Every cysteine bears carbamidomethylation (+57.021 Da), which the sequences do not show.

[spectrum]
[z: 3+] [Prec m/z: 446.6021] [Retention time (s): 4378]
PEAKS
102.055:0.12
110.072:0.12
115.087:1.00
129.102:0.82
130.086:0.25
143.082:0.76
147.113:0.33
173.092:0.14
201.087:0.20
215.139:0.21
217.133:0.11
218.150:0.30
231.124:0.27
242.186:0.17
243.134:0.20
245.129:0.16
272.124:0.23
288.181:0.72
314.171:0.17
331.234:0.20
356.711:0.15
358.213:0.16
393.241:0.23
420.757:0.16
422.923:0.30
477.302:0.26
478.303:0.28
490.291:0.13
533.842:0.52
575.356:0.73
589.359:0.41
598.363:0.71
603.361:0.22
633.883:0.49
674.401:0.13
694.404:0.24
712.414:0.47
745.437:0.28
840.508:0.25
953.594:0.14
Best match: AAELLKHPFLAK [0.99]
PTMs: none | Elemental formula: C64H104N16O15 | Calculated mass: 1336.7867 Da | Mass error: -1.7 ppm | Bonds covered: 11 of 11 | Species: Homo sapiens | Precursor neutral mass: 1336.784 Da | Order not fixed by the main ion series: none
What each peak is:
y1: 147.113
y2: 218.150
y3: 331.234
y4: 478.303
y5: 575.356
y5(2+): 288.181
y6: 712.414
y6(2+): 356.711
y7: 840.508
y7(2+): 420.757
y8: 953.594
y8(2+): 477.302
y9(2+): 533.842
y10(2+): 598.363
y11(2+): 633.883
y11(3+): 422.923
b2: 143.082
b3: 272.124
y1-18: 129.102
y1-17: 130.086
y10-18(2+): 589.359
b7-18: 745.437
a2: 115.087
int. AE-28: 173.092
int. AE: 201.087
int. EL-28: 215.139
int. PF-28: 217.133
int. LK: 242.186
int. EL: 243.134
int. PF: 245.129
int. AEL: 314.171
int. PFL: 358.213
E immonium: 102.055
H immonium: 110.072

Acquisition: Derived from Homo sapiens. Dissociation method: HCD.